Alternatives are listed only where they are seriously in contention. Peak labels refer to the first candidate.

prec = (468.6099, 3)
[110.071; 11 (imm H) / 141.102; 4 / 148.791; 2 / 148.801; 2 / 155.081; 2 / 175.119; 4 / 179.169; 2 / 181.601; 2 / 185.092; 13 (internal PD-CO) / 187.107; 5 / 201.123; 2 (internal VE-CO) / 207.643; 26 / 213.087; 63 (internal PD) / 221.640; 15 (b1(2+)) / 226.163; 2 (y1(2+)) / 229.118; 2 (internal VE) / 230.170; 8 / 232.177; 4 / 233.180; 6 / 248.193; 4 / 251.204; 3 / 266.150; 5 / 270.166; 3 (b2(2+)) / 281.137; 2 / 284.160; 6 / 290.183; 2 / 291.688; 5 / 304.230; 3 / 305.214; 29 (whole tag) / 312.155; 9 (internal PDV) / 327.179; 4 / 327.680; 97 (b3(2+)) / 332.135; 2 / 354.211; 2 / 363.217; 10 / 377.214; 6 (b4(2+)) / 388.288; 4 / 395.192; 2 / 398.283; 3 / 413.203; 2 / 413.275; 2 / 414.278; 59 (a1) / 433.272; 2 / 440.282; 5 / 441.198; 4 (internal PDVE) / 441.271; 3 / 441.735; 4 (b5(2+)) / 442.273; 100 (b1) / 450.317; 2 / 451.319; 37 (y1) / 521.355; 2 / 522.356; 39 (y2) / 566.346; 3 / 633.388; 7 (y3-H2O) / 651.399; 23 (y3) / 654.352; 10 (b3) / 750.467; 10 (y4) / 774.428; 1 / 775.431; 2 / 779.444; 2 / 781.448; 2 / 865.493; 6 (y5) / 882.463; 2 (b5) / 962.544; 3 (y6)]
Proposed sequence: [+304.2071]-HPDVEAK[+304.2071]
Confidence: 99%
Competing matches: none
Modified residues: a TMTpro tag on the N-terminus and a TMTpro tag on K7
Formula: C50[13C]14H104N12[15N]4O18
Theoretical neutral mass: 1402.8066 Da
Precursor mass error: +0.9 ppm
Backbone bonds with an ion: 6 of 6
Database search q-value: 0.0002
Residues the ladder does not order: none

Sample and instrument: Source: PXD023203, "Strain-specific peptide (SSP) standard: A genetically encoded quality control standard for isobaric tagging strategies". The specimen is from Mus musculus. Conditions of this sample: material: liver; mixed channels: liver from 8 mouse strains (129S1/SvImJ, A/J, C57BL/6J, CAST/EiJ, NOD/ShiLtJ, NZO/HlLtJ, PWK/PhJ, WSB/EiJ). The digest was prepared with trypsin. Tandem mass spectra were obtained on Orbitrap Eclipse by means of HCD fragmentation.